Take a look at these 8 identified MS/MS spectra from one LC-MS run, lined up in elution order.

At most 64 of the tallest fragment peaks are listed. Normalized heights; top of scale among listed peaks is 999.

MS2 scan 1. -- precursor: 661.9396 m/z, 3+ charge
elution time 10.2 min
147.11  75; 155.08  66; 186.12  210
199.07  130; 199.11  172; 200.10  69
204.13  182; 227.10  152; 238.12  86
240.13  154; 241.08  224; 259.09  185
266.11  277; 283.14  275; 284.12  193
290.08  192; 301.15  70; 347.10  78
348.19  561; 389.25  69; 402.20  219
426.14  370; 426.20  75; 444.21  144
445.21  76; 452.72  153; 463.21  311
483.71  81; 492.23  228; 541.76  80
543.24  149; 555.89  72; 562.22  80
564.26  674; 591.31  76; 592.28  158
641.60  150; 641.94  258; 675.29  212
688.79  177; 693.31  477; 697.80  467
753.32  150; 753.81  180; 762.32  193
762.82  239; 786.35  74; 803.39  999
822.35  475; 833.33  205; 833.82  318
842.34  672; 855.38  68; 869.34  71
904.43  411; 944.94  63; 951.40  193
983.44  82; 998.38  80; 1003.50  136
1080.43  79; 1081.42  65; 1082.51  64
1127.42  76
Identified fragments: y1 +K = 147.11, y2 +G = 204.13, y4 +GS = 348.19, y5 +D = 463.21, y6 +T = 564.26, y7 +E = 693.31, y8 +E = 822.35, y9 +E = 951.40, y10 +E = 1080.43, y13++ +GKE = 697.80, y14++ +E = 762.32, y15++ +C[+57.0215] = 842.34, b2 +[+43.0058]-EK = 301.15, y2-H2O = 186.12, y5-H2O = 445.21, y7-H2O = 675.29, y13-H2O++ = 688.79, y14-H2O++ = 753.32, y14-NH3++ = 753.81, y15-H2O++ = 833.33, y15-NH3++ = 833.82, b2-H2O = 283.14, b2-NH3 = 284.12, int(EE-H2O) = 241.08, int(EE) = 259.09, int(C[+57.0215]E) = 290.08, int(C[+57.0215]EG) = 347.10, int(EGKE) = 444.21, y14++ isotope = 762.82
Assignment: [+43.0058]-EKC[+57.0215]EGKEEEEETDGSGK, very strong
Modifications: carbamylation on the N-terminus and carbamidomethylation on C3
Chemical formula: C76H122N22O38S
Calculated mass: 1982.8011 Da
Mass error: -2.1 ppm
Intensity explained: 58%
Bond coverage: 12 of 16
Precursor neutral mass: 1982.797 Da

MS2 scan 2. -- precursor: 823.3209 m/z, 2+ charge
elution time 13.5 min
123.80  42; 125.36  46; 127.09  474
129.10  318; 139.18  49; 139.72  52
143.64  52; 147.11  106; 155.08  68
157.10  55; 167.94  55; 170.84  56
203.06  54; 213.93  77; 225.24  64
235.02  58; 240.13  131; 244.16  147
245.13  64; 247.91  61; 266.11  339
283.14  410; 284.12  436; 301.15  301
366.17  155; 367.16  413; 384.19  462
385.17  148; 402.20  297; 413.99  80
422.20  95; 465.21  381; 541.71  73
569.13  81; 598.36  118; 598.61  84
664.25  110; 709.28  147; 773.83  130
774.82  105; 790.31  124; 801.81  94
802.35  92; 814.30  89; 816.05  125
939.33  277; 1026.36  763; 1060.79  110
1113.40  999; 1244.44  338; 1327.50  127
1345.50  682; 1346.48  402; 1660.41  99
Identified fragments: y1 +K = 147.11, y4 +C[+57.0215]SA = 465.21, y6 +ED = 709.28, y8 +DD = 939.33, y9 +S = 1026.36, y10 +S = 1113.40, y11 +M = 1244.44, y12 +T = 1345.50, b2 +[+43.0058]-EK = 301.15, b3 +T = 402.20, y1-H2O = 129.10, y12-H2O++ = 664.25, b2-H2O = 283.14, b2-NH3 = 284.12, b3-H2O = 384.19, b3-NH3 = 385.17, prec-H2O++ = 814.30, int(SD) = 203.06
Assignment: [+43.0058]-EKTMSSDDEDC[+57.0215]SAK, very strong
Modifications: carbamylation on the N-terminus and carbamidomethylation on C11
Chemical formula: C61H100N18O31S2
Calculated mass: 1644.6243 Da
Mass error: +1.8 ppm
Intensity explained: 59%
Bond coverage: 8 of 13
Precursor neutral mass: 1644.627 Da

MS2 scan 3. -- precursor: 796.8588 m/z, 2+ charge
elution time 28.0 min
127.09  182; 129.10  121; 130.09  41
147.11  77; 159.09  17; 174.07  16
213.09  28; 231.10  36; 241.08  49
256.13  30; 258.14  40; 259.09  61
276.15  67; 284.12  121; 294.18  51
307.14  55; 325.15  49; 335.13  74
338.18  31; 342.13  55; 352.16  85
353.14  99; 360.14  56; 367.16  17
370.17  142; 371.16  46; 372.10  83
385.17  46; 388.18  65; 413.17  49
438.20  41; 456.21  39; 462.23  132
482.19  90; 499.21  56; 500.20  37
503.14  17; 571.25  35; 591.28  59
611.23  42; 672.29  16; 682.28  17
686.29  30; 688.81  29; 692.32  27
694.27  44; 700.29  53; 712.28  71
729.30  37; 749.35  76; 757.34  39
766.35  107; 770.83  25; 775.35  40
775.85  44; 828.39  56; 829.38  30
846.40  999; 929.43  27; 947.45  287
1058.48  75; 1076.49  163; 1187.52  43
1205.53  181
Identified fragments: y1 +K = 147.11, y2 +E = 276.15, y3 +W = 462.23, y4 +E = 591.28, y5 +T = 692.32, y6 +G = 749.35, y7 +P = 846.40, y8 +T = 947.45, y9 +E = 1076.49, y10 +E = 1205.53, b3 +[+43.0058]-ESK = 388.18, y1-H2O = 129.10, y1-NH3 = 130.09, y2-H2O = 258.14, y7-H2O = 828.39, y7-NH3 = 829.38, y8-H2O = 929.43, y9-H2O = 1058.48, y10-H2O = 1187.52, b3-H2O = 370.17, b3-NH3 = 371.16, b4-H2O = 499.21, b4-NH3 = 500.20, b6-H2O = 729.30, int(ET-H2O) = 213.09, int(ET) = 231.10, int(EE-H2O) = 241.08, int(TPG) = 256.13, int(EE) = 259.09, int(EET-H2O) = 342.13, int(EET) = 360.14, int(ETPG) = 385.17, int(PGTEW) = 571.25, int(PGTEWE) = 700.29, imm W = 159.09
Assignment: [+43.0058]-ESKEETPGTEWEK, strong
Modifications: carbamylation on the N-terminus
Chemical formula: C67H101N17O28
Calculated mass: 1591.7002 Da
Mass error: +1.8 ppm
Intensity explained: 68%
Bond coverage: 10 of 12
Precursor neutral mass: 1591.703 Da

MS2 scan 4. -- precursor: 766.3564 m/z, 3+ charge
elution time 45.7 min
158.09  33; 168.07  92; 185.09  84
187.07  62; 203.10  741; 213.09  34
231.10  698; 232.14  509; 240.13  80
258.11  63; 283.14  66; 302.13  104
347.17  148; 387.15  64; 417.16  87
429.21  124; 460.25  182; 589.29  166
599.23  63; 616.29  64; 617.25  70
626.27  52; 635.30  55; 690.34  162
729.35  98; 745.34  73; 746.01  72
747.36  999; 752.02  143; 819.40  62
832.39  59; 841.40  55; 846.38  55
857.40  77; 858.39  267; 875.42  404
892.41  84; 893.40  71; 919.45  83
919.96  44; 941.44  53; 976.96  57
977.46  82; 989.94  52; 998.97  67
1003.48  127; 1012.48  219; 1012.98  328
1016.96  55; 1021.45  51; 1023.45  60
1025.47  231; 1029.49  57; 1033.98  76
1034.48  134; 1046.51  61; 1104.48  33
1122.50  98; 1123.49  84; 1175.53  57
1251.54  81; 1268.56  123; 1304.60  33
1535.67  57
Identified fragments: y2 +GR = 232.14, y3 +D = 347.17, y4 +I = 460.25, y5 +E = 589.29, y6 +T = 690.34, y7 +G = 747.36, y8 +Q = 875.42, y9 +K[+43.0058] = 1046.51, y11 +EE = 1304.60, y18++ = 1033.98, b2 +TE = 231.10, b3 +A = 302.13, b4 +D = 417.16, b6 +AE = 617.25, b8 +KT = 846.38, b10 +FE = 1122.50, b11 +E = 1251.54, b11++ = 626.27, y1-NH3 = 158.09, y7-H2O = 729.35, y8-H2O = 857.40, y8-NH3 = 858.39, y8-H2O++ = 429.21, y9-NH3 = 1029.49, y14-NH3++ = 832.39, y18-NH3++ = 1025.47, b2-H2O = 213.09, b6-H2O = 599.23, b10-H2O = 1104.48, a2 = 203.10, int(AD) = 187.07, int(ADA) = 258.11, int(EADA) = 387.15, y18++ isotope = 1034.48
Assignment: TEADAEKTFEEK[+43.0058]QGTEIDGR, very strong
Modifications: carbamylation on K12
Chemical formula: C94H149N27O40
Calculated mass: 2296.0455 Da
Mass error: +0.8 ppm
Intensity explained: 70%
Bond coverage: 15 of 19
Precursor neutral mass: 2296.047 Da

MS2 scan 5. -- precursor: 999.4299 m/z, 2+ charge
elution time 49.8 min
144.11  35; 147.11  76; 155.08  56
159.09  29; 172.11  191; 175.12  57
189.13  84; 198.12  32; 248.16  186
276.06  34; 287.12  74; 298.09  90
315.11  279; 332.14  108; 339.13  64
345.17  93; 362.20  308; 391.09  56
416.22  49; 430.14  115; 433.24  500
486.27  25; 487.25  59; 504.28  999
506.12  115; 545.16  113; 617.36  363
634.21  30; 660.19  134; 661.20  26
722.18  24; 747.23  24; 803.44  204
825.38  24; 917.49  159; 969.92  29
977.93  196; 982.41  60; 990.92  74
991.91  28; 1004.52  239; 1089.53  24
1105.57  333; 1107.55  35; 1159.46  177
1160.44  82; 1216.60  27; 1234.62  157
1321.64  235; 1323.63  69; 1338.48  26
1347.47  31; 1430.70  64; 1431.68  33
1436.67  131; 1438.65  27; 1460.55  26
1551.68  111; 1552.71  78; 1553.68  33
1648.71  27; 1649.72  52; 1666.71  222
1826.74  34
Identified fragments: y1 +K = 147.11, y2 +T = 248.16, y3 +N = 362.20, y4 +A = 433.24, y5 +A = 504.28, y6 +I = 617.36, y7 +W = 803.44, y8 +N = 917.49, y9 +S = 1004.52, y10 +T = 1105.57, y11 +E = 1234.62, y12 +S = 1321.64, y13 +D = 1436.67, y14 +D = 1551.68, y15 +D = 1666.71, y16 +C[+57.0215] = 1826.74, b1 +[+43.0058]-K = 172.11, b2 +C[+57.0215] = 332.14, y3-NH3 = 345.17, y4-NH3 = 416.22, y5-H2O = 486.27, y5-NH3 = 487.25, y11-H2O = 1216.60, y15-H2O = 1648.71, b2-NH3 = 315.11, b3-NH3 = 430.14, b4-NH3 = 545.16, b5-NH3 = 660.19, b6-NH3 = 747.23, a1 = 144.11, prec-NH3++ = 990.92, int(C[+57.0215]D) = 276.06, int(C[+57.0215]DD) = 391.09, int(C[+57.0215]DDD) = 506.12, imm W = 159.09, y15-H2O isotope = 1649.72
Assignment: [+43.0058]-KC[+57.0215]DDDSETSNWIAANTK, very strong
Modifications: carbamylation on the N-terminus and carbamidomethylation on C2
Chemical formula: C80H124N24O34S
Calculated mass: 1996.8432 Da
Mass error: +1.0 ppm
Intensity explained: 79%
Bond coverage: 16 of 16
Precursor neutral mass: 1996.845 Da

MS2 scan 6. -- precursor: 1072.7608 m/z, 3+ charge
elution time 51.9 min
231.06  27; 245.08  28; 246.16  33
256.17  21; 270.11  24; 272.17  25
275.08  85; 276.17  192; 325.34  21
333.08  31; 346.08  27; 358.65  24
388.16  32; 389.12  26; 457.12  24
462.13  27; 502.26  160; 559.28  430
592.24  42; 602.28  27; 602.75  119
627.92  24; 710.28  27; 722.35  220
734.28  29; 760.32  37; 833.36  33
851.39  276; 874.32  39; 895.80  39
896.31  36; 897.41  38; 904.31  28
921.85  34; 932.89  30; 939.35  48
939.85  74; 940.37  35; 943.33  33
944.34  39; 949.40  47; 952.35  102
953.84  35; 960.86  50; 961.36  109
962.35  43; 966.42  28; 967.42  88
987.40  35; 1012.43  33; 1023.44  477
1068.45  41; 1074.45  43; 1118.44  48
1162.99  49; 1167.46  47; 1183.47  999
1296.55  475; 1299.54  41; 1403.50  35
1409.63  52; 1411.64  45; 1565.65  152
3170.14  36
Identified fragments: y2 +TR = 276.17, y4 +PE = 502.26, y5 +G = 559.28, y6 +Y = 722.35, y7 +E = 851.39, y8 +D = 966.42, y9 +G = 1023.44, y10 +C[+57.0215] = 1183.47, y10++ = 592.24, y11 +I = 1296.55, y12 +L = 1409.63, b17++ = 960.86, b2-NH3 = 270.11, b16-NH3++ = 895.80, b17-NH3++ = 952.35, int(DD) = 231.06, int(ED) = 245.08, int(NC[+57.0215]) = 275.08, int(C[+57.0215]GD) = 333.08, int(C[+57.0215]NL) = 388.16, int(NC[+57.0215]N) = 389.12, int(C[+57.0215]GDE) = 462.13, b17++ isotope = 961.36
Assignment: [+43.0058]-KDKDDDGGEDDDANC[+57.0215]NLIC[+57.0215]GDEYGPETR, strong
Modifications: carbamylation on the N-terminus, carbamidomethylation on C15 and carbamidomethylation on C19
Chemical formula: C125H190N38O58S2
Calculated mass: 3215.2528 Da
Mass error: +2.4 ppm
Intensity explained: 70%
Bond coverage: 10 of 27
Precursor neutral mass: 3215.261 Da

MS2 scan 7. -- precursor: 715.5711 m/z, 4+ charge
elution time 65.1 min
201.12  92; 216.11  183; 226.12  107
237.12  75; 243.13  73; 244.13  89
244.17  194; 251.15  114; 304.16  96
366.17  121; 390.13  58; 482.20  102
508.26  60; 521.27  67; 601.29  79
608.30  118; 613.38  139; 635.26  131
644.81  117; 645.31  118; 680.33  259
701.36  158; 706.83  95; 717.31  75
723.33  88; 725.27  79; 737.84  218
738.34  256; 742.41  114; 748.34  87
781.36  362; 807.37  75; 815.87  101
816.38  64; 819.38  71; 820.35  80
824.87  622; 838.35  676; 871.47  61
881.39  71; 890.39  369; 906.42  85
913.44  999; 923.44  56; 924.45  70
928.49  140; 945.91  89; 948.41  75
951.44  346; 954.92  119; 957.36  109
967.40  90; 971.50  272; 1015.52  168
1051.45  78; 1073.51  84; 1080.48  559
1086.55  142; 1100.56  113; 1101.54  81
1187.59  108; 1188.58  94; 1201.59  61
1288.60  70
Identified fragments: y2 +PK = 244.17, y6 = 613.38, y7 +E = 742.41, y8 +E = 871.47, y9 +G = 928.49, y10 +S = 1015.52, y10++ = 508.26, y11 +A = 1086.55, y12 +D = 1201.59, y12++ = 601.29, y13 +S = 1288.60, y13++ = 644.81, y14++ +A = 680.33, y15++ +D = 737.84, y16++ +S = 781.36, y17++ +S = 824.87, y18++ +M = 890.39, y19++ +E = 954.92, b2 +IH = 251.15, b3 +D = 366.17, b5 +LE = 608.30, b6 +D = 723.33, b7 +D = 838.35, b8 +L = 951.44, b9 +E = 1080.48, y17-H2O++ = 815.87, y18-H2O++ = 881.39, y19-H2O++ = 945.91, b7-H2O = 820.35, a8 = 923.44, int(LE) = 243.13, y13++ isotope = 645.31, y15++ isotope = 738.34
Assignment: IHDLEDDLEMSSDASDASGEEGGRVPK, very strong
Modifications: none
Chemical formula: C115H183N33O50S
Calculated mass: 2858.2512 Da
Mass error: +1.4 ppm
Intensity explained: 61%
Bond coverage: 20 of 26
Precursor neutral mass: 2858.255 Da

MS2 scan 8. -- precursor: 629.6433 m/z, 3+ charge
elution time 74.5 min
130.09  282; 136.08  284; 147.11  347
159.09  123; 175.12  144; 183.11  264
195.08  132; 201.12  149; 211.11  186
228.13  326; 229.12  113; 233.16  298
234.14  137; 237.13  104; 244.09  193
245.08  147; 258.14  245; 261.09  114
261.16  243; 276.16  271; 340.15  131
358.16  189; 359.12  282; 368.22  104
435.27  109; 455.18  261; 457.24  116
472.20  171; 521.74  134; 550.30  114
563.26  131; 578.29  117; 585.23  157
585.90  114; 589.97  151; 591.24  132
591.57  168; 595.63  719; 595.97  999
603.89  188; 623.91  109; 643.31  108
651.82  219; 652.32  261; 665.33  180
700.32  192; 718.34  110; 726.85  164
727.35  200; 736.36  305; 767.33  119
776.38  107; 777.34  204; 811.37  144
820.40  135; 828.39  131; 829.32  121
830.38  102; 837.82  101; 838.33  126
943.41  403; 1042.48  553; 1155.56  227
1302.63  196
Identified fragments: y1 +K = 147.11, y2 +E = 276.16, y5 +ATD = 563.26, y6 +H = 700.32, y7 +Q = 828.39, y8 +D = 943.41, y9 +V = 1042.48, y9++ = 521.74, y10 +I = 1155.56, y10++ = 578.29, y11 +F = 1302.63, y11++ = 651.82, b2 +LN = 228.13, b4 +ED = 472.20, y1-NH3 = 130.09, y2-H2O = 258.14, y11-NH3++ = 643.31, b2-NH3 = 211.11, b3-NH3 = 340.15, b4-NH3 = 455.18, int(EDI) = 358.16, int(NED) = 359.12, y11++ isotope = 652.32
Assignment: LNEDIFIVDQHATDEK, very strong
Modifications: none
Chemical formula: C82H127N21O30
Calculated mass: 1885.9058 Da
Mass error: +1.2 ppm
Intensity explained: 41%
Bond coverage: 11 of 15
Precursor neutral mass: 1885.908 Da

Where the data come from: The analysed material came from Homo sapiens. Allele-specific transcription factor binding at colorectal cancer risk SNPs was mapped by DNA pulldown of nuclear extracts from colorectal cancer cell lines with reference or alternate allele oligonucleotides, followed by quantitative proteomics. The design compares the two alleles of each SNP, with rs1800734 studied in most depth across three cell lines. Experimental condition: strain: LoVo. Protease: trypsin. Method used for fragmentation: HCD.